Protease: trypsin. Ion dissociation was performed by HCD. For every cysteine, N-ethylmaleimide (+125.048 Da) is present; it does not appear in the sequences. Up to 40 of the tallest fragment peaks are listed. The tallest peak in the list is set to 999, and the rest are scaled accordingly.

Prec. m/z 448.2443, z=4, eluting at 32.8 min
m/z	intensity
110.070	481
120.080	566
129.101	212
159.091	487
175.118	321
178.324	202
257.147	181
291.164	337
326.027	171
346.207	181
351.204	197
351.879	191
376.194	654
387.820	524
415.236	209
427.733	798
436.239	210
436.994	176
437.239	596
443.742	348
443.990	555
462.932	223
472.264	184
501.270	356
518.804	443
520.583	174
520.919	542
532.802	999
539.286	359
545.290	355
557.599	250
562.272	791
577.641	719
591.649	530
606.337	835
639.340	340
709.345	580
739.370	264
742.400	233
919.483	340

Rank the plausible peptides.
RRAETTRPIFWSNR [99%]

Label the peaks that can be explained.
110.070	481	none
120.080	566	immonium F
129.101	212	none
159.091	487	immonium W
175.118	321	y1
178.324	202	none
257.147	181	b4^2
291.164	337	b7^3
326.027	171	none
346.207	181	none
351.204	197	none
351.879	191	none
376.194	654	y3
387.820	524	none
415.236	209	none
427.733	798	b7-NH3^2
436.239	210	b7^2
436.994	176	none
437.239	596	none
443.742	348	precursor-H2O^4
443.990	555	precursor-NH3^4
462.932	223	none
472.264	184	b11^3
501.270	356	b12^3
518.804	443	none
520.583	174	none
520.919	542	none
532.802	999	b9-NH3^2
539.286	359	b13^3
545.290	355	y13^3
557.599	250	none
562.272	791	y4
577.641	719	none
591.649	530	none
606.337	835	b10-NH3^2
639.340	340	y10^2
709.345	580	y5
739.370	264	y12^2
742.400	233	b12-H2O^2
919.483	340	y7

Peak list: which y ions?
y1, y3, y4, y5, y7, y10, y12 and y13.

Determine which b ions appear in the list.
b4, b7, b11, b12 and b13.

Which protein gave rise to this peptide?
Methylenetetrahydrofolate reductase (Rt10032_c06g2625, A0A511KE02, Rhodotorula toruloides), residues 320 to 333; number of other genes with the same peptide: 3.

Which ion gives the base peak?
m/z 532.802 represents b9-NH3^2, namely the first 9 residues (RRAETTRPI), charge 2+ after loss of ammonia.